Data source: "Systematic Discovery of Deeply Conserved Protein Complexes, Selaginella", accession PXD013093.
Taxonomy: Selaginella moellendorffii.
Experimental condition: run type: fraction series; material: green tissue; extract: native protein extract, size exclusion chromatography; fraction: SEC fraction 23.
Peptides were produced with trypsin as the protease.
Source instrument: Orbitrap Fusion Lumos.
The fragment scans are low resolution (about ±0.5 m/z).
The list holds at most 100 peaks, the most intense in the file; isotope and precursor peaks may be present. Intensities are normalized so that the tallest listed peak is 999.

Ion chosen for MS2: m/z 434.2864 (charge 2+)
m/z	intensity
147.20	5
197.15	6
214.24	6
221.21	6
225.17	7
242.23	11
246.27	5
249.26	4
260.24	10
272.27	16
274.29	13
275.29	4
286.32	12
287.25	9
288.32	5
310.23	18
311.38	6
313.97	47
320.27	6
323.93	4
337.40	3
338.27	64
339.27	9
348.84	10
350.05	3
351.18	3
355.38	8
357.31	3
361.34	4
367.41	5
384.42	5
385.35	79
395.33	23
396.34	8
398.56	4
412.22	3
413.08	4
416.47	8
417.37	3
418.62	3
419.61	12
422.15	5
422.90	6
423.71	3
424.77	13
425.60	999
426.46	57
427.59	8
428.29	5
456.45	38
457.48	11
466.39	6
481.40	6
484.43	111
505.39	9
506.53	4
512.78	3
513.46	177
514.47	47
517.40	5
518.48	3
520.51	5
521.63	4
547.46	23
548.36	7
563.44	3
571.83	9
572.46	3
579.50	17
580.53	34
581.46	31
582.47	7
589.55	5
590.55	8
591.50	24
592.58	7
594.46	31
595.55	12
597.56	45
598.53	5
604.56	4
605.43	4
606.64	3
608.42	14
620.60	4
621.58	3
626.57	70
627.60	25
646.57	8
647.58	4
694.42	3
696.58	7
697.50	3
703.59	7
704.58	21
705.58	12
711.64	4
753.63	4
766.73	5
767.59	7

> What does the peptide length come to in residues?
8 amino acid residues.

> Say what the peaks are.
y6²⁺ (313.97) | b3-NH3 (338.27) | b4-NH3 (395.33) | b4-NH3 isotope (396.34) | precursor-H2O²⁺ (425.60) | y4 (456.45) | y4 isotope (457.48) | y5 (513.46) | y5 isotope (514.47) | a6 (580.53) | b6-NH3 (591.50) | b6-NH3 isotope (592.58) | y6 (626.57) | y6 isotope (627.60) | b7-NH3 (704.58) | b7-NH3 isotope (705.58)

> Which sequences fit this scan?
1. QLLGPVLK [very high, 99%]

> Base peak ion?
The ion at m/z 425.60 is precursor-H2O²⁺, corresponding to the whole peptide after loss of water.

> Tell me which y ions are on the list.
y4, y5 and y6.

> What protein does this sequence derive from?
Prolyl endopeptidase (SELMODRAFT_173264, D8RPY0), residues 169 to 176; it is shared, with other genes numbering 1.